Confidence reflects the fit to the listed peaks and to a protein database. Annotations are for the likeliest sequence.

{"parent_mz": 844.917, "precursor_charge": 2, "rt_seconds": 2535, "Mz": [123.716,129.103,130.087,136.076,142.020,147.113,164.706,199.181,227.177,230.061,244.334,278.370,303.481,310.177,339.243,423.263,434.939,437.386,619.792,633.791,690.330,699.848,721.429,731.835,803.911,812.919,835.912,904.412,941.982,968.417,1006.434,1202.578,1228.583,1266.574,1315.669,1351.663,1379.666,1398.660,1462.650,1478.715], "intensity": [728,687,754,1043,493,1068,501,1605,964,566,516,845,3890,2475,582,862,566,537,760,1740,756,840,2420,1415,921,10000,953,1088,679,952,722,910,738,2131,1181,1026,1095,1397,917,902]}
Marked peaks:
- 147.113: y1
- 310.177: y2
- 423.263: y3
- 721.429: y6
- 1228.583: y11
- 1462.650: y13
- 731.835: y13++
- 227.177: b2
- 968.417: b9
- 1266.574: b12
- 1379.666: b13
- 129.103: y1-H2O
- 130.087: y1-NH3
- 1398.660: y13-CH4SO
- 904.412: b9-CH4SO
- 1202.578: b12-CH4SO
- 1315.669: b13-CH4SO
- 199.181: a2
- 1351.663: a13
- 812.919: p-CH4SO++
- 835.912: p-H2O++
- 136.076: imm. Y
Interpretation: IISM[Oxidation]QQGGDLGQIYK plus a sodium ion in place of a proton (+21.982 Da), site not determined, tentative
Neutral mass: 1687.819 Da

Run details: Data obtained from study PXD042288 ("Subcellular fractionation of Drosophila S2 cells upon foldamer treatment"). Sample species: Drosophila melanogaster. Experimental condition: material: cultured cells; medium: Schneider's Drosophila medium; time: 48 h. Protease used: trypsin. Spectra from Q Exactive HF, fragmentation method HCD.